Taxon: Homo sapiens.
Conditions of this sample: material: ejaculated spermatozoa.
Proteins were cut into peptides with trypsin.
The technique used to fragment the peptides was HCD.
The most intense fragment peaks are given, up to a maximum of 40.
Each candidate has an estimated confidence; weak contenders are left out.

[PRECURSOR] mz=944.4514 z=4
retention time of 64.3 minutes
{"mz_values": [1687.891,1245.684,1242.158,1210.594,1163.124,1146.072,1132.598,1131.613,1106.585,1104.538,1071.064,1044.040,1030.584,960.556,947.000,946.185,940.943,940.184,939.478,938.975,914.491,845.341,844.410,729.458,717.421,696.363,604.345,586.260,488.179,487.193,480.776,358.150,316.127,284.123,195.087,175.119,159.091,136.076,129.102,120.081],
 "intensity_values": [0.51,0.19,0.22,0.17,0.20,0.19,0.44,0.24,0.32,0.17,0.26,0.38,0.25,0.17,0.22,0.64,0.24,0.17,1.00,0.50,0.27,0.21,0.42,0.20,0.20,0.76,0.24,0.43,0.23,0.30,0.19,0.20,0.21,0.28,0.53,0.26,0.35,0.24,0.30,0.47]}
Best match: QGFGNVATNTDGKNYC[Carbamidomethyl]GLPGEYWLGN[Deamidated]DKISQLTR, probability 0.60
Interpreted peaks: 175.119 is y(1) | 604.345 is y(5) | 717.421 is y(6) | 960.556 is y(8) | 480.776 is y(8)²⁺ | 1132.598 is y(10) | 1245.684 is y(11) | 939.478 is y(16)²⁺ | 1104.538 is y(19)²⁺ | 316.127 is b(3)-NH3 | 487.193 is b(5)-NH3 | 586.260 is b(6)-NH3 | 940.184 is prec-NH3⁴⁺ | 284.123 is internal PGE | 120.081 is immonium F | 136.076 is immonium Y | 159.091 is immonium W